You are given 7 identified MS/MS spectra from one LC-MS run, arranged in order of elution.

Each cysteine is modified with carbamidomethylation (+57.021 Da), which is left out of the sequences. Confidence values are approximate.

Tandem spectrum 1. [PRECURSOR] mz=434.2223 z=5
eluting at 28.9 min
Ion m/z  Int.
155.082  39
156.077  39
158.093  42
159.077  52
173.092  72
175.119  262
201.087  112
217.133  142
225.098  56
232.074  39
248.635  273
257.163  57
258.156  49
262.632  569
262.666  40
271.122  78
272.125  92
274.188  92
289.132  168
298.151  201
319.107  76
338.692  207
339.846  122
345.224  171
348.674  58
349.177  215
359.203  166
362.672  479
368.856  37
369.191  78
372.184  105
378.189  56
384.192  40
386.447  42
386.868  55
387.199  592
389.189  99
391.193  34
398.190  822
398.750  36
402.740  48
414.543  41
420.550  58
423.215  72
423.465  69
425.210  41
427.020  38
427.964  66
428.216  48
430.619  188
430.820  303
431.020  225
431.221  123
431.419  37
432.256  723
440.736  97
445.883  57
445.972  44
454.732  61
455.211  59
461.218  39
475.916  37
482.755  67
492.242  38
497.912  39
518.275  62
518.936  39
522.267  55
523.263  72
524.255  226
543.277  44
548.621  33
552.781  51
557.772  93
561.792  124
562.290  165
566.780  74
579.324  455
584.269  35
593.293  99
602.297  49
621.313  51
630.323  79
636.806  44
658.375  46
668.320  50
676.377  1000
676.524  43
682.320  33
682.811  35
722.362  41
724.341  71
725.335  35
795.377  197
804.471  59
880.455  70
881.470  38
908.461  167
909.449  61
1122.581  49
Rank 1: RTEHAEAIHSACKPFSAVR (99%)
Theoretical neutral mass: 2166.0753 Da; Matched intensity: 81%; Protein: Aminotransferase (DegT/DnrJ/EryC1/StrS-family) (Rmet_2724, Q1LJS9)
Explained peaks: 175.119 [y1] | 274.188 [y2] | 345.224 [y3] | 432.256 [y4] | 579.324 [y5] | 676.377 [y6] | 338.692 [y6^2] | 804.471 [y7] | 402.740 [y7^2] | 482.755 [y8^2] | 518.275 [y9^2] | 1122.581 [y10] | 561.792 [y10^2] | 630.323 [y11^2] | 420.550 [y11^3] | 548.621 [y15^3] | 258.156 [b2] | 387.199 [b3] | 524.255 [b4] | 262.632 [b4^2] | 298.151 [b5^2] | 724.341 [b6] | 362.672 [b6^2] | 795.377 [b7] | 398.190 [b7^2] | 908.461 [b8] | 454.732 [b8^2] | 523.263 [b9^2] | 349.177 [b9^3] | 566.780 [b10^2] | 378.189 [b10^3] | 602.297 [b11^2] | 682.320 [b12^2] | 455.211 [b12^3] | 497.912 [b13^3] | 158.093 [y1-NH3] | 257.163 [y2-NH3] | 658.375 [y6-H2O] | 552.781 [y10-H2O^2] | 621.313 [y11-H2O^2] | 369.191 [b3-H2O] | 389.189 [b7-H2O^2] | 557.772 [b10-H2O^2] | 593.293 [b11-H2O^2] | 359.203 [a3] | 430.619 [p-H2O^5] | 430.820 [p-NH3^5] | 159.077 [internal SA] | 173.092 [internal AE-CO] | 201.087 [internal AE] | 225.098 [internal HS] | 232.074 [internal AC] | 272.125 [internal AEA] | 289.132 [internal CK] | 319.107 [internal SAC] | 431.020 [p-NH3^5 M+1] | 431.221 [p-NH3^5 M+2] | 431.419 [p-NH3^5 M+3] | 562.290 [y10^2 M+1]

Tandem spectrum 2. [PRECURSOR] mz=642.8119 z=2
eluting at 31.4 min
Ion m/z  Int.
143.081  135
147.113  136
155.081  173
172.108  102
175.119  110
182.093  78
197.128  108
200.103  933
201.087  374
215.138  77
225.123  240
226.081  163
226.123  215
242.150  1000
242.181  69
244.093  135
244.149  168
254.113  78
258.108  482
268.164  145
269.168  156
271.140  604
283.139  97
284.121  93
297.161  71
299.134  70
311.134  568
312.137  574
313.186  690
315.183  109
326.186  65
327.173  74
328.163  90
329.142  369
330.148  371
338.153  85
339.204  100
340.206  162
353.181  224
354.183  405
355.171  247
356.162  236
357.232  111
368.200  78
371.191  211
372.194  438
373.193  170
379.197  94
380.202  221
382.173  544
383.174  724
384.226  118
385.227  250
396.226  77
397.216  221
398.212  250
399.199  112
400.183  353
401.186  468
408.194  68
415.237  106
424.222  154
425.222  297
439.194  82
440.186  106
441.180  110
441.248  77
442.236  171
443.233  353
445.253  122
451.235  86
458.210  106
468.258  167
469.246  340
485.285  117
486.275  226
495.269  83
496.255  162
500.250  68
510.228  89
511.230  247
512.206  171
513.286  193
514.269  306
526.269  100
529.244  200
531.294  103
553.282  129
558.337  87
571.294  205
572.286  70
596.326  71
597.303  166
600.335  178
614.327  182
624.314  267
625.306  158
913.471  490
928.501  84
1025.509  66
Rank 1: ENQPEELGAAAR (90%)
Theoretical neutral mass: 1283.6106 Da; Matched intensity: 5%; Protein: RNA-binding protein, containing KH domain (Rmet_2190, Q1LLA7)
Explained peaks: 175.119 [y1] | 445.253 [y5] | 558.337 [y6] | 913.471 [y9] | 244.093 [b2] | 226.081 [b2-H2O]

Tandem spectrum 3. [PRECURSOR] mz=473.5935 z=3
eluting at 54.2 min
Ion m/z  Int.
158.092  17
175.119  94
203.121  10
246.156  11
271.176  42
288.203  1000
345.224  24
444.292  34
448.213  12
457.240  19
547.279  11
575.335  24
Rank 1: LDKETSGLMVVAR (90%)
Theoretical neutral mass: 1417.7599 Da; Matched intensity: 16%; Protein: Ribosomal large subunit pseudouridine synthase D (rluD, Q1LNP0)
Explained peaks: 175.119 [y1] | 246.156 [y2] | 345.224 [y3] | 444.292 [y4] | 575.335 [y5] | 158.092 [y1-NH3]

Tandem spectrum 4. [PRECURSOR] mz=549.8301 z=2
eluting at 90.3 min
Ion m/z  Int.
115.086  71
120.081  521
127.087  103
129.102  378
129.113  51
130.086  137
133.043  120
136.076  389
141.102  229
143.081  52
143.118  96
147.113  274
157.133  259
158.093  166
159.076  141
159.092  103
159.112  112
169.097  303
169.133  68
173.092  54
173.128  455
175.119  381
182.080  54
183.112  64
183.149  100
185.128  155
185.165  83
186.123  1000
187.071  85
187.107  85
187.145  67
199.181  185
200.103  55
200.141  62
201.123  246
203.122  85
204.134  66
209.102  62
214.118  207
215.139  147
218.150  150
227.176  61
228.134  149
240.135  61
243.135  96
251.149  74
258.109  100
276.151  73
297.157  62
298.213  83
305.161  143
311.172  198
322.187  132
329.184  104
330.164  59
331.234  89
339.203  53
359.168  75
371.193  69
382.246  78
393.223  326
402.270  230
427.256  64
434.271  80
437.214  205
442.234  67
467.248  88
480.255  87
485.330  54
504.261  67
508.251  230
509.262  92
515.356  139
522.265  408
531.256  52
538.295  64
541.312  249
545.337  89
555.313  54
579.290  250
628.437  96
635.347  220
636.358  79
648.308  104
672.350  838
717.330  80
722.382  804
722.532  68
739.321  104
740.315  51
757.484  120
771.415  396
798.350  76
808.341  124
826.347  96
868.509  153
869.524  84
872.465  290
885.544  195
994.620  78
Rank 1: NVQELIALAK (99%)
Theoretical neutral mass: 1097.6445 Da; Matched intensity: 25%; Protein: Extra-cytoplasmic solute receptor protein (bug, Q1LG75)
Explained peaks: 147.113 [y1] | 218.150 [y2] | 331.234 [y3] | 402.270 [y4] | 515.356 [y5] | 628.437 [y6] | 757.484 [y7] | 885.544 [y8] | 214.118 [b2] | 129.102 [y1-H2O] | 130.086 [y1-NH3] | 200.141 [y2-H2O] | 201.123 [y2-NH3] | 868.509 [y8-NH3] | 434.271 [y8-H2O^2] | 186.123 [a2] | 541.312 [p-NH3^2] | 298.213 [internal LIA] | 371.193 [internal QEL] | 427.256 [internal ELIA]
Further peaks fit a co-eluting peptide: DALHAACSVSLEAFR (3+), giving 175.119 [y1] | 187.071 [b2] | 322.187 [y2] | 393.223 [y3] | 437.214 [b4] | 508.251 [b5] | 522.265 [y4] | 579.290 [b6] | 635.347 [y5] | 722.382 [y6] | 739.321 [b7] | 826.347 [b8]

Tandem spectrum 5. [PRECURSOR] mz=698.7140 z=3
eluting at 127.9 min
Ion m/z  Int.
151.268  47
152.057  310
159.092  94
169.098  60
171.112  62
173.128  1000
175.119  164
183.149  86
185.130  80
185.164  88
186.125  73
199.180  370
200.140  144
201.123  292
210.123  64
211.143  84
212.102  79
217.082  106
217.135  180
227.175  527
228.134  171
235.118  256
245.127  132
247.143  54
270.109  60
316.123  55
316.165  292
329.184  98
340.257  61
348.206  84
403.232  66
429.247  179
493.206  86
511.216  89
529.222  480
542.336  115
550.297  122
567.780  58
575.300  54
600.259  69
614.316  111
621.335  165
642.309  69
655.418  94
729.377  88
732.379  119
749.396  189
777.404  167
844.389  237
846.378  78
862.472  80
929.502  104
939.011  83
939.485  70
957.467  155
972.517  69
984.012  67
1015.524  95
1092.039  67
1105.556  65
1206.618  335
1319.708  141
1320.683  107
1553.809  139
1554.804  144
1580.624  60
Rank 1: TVQVIPHITNEIQAFVER (99%)
Theoretical neutral mass: 2093.1269 Da; Matched intensity: 35%; Protein: CTP synthase (pyrG, Q1LPI8)
Explained peaks: 175.119 [y1] | 403.232 [y3] | 550.297 [y4] | 621.335 [y5] | 749.396 [y6] | 862.472 [y7] | 1105.556 [y9] | 1206.618 [y10] | 1319.708 [y11] | 1553.809 [y13] | 777.404 [y13^2] | 201.123 [b2] | 329.184 [b3] | 732.379 [y6-NH3] | 939.011 [y16-NH3^2] | 173.128 [a2] | 1554.804 [y13 M+1]

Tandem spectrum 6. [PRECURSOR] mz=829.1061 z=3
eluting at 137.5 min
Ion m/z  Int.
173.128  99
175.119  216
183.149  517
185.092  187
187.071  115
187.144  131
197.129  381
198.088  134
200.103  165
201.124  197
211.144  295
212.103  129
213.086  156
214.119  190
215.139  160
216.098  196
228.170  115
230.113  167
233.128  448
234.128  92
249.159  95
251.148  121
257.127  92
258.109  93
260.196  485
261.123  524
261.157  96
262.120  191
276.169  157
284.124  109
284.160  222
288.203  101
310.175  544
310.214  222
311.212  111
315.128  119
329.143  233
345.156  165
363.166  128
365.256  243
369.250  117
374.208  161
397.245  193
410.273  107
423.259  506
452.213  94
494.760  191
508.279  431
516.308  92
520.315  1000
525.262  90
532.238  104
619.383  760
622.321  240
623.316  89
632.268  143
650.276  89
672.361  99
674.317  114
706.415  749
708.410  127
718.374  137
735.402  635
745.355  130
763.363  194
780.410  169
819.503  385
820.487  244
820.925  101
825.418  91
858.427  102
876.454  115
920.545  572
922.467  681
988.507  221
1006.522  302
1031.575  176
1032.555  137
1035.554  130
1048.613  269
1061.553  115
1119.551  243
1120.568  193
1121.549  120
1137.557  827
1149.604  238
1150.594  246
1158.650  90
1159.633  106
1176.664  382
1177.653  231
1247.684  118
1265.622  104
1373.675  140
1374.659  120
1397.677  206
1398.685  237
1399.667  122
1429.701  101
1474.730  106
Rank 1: AAADGYTLLFNTAGAQTLSPVIYK (99%)
Theoretical neutral mass: 2484.2900 Da; Matched intensity: 38%; Protein: Extra-cytoplasmic solute receptor protein (bug, Q1LBK1)
Explained peaks: 310.175 [y2] | 423.259 [y3] | 619.383 [y5] | 706.415 [y6] | 819.503 [y7] | 920.545 [y8] | 1048.613 [y9] | 1176.664 [y11] | 1247.684 [y12] | 214.119 [b3] | 329.143 [b4] | 650.276 [b7] | 763.363 [b8] | 876.454 [b9] | 1137.557 [b11] | 1031.575 [y9-NH3] | 1158.650 [y11-H2O] | 1159.633 [y11-NH3] | 632.268 [b7-H2O] | 745.355 [b8-H2O] | 858.427 [b9-H2O] | 1119.551 [b11-H2O] | 200.103 [internal AGA] | 212.103 [internal TAG-H2O] | 230.113 [internal TAG] | 257.127 [internal GAQ] | 258.109 [internal AAD] | 284.160 [internal SPV] | 310.214 [internal PVI] | 315.128 [internal AADG] | 345.156 [internal FNT-H2O] | 363.166 [internal FNT] | 397.245 [internal LSPV]

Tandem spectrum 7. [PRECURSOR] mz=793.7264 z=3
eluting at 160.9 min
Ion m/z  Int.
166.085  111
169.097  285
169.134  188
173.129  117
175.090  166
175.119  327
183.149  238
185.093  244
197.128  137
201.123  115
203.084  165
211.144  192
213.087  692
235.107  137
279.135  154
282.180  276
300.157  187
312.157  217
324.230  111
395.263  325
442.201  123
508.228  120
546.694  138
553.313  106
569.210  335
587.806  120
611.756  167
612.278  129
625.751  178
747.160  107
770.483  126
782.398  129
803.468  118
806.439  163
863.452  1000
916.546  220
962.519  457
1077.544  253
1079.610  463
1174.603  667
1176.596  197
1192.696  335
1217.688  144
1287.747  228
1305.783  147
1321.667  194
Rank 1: MAMPETNIGLFPDVGGGWFLAR (90%)
Theoretical neutral mass: 2378.1551 Da; Matched intensity: 35%; Protein: 3-hydroxyisobutyryl-CoA hydrolase (Rmet_2022, Q1LLS5)
Explained peaks: 175.119 [y1] | 806.439 [y7] | 863.452 [y8] | 962.519 [y9] | 1077.544 [y10] | 1174.603 [y11] | 587.806 [y11^2] | 1321.667 [y12] | 203.084 [b2] | 175.090 [a2] | 312.157 [internal PDV]

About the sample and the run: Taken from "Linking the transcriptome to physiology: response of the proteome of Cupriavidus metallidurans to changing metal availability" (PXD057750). This sample is of Cupriavidus metallidurans CH34 origin. Enzyme: trypsin. Instrument = Orbitrap Exploris 480; fragmentation = HCD.